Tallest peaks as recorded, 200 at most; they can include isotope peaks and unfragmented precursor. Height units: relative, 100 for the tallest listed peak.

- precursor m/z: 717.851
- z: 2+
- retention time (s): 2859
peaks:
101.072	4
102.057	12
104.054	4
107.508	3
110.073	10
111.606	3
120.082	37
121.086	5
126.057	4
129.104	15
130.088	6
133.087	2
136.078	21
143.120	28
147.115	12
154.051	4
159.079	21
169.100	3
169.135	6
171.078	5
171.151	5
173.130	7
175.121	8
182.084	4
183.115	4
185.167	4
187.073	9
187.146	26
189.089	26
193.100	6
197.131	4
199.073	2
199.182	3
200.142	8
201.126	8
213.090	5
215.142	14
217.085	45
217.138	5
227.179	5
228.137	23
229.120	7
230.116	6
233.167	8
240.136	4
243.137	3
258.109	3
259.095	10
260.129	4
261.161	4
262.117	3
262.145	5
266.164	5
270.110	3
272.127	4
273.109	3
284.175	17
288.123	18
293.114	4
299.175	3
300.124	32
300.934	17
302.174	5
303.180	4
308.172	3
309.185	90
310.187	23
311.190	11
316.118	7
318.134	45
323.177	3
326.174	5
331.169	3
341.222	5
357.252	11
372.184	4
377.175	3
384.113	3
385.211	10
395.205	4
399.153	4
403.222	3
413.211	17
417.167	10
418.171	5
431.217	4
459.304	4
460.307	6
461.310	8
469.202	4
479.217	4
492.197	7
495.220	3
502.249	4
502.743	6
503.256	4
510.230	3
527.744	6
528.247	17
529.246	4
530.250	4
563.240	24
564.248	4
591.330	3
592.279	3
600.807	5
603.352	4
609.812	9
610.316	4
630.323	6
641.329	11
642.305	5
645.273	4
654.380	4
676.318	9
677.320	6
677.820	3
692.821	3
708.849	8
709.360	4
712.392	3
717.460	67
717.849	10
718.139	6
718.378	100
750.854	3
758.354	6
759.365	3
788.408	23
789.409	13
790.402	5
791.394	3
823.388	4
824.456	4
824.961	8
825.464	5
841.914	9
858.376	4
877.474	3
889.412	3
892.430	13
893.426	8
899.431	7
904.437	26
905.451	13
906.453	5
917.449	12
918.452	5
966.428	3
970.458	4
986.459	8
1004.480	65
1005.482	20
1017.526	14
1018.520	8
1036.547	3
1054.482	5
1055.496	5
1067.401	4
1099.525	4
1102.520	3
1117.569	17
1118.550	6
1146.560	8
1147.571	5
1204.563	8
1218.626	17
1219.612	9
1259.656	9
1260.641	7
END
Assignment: SETLSEFIDEHK
Conf.: 0.99
Formula: C62H95N15O24
Cleavages seen: 9 of 11
Protein match: Bifunctional protein GlmU (glmU, A0A9Q3SU96)
Observed mass: 1433.687 Da
Order taken from the database: S1-E2, D9-E10
Peak identities: 102.057 immonium E, 110.073 immonium H, 120.082 immonium F, 121.086 immonium F isotope, 129.104 y1-H2O, 130.088 y1-NH3, 147.115 y1, 189.089 a2, 199.073 b2-H2O, 217.085 b2, 266.164 y2-H2O, 284.175 y2, 300.124 b3-H2O, 302.174 internal-TLS, 318.134 b3, 395.205 y3-H2O, 403.222 a4, 431.217 b4, 502.743 y8 2+, 510.230 y4-H2O, 528.247 y4, 529.246 y4 isotope, 600.807 y10-H2O 2+, 609.812 y10 2+, 610.316 y10 2+ isotope, 641.329 y5, 708.849 precursor-H2O 2+, 717.849 precursor 2+, 788.408 y6, 789.409 y6 isotope, 899.431 y7-H2O, 917.449 y7, 918.452 y7 isotope, 986.459 y8-H2O, 1004.480 y8, 1005.482 y8 isotope, 1117.569 y9, 1218.626 y10

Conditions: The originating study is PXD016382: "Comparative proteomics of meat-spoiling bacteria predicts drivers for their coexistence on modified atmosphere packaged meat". Digested with trypsin. Spectra were acquired by HCD fragmentation; the instrument was Q Exactive HF-X.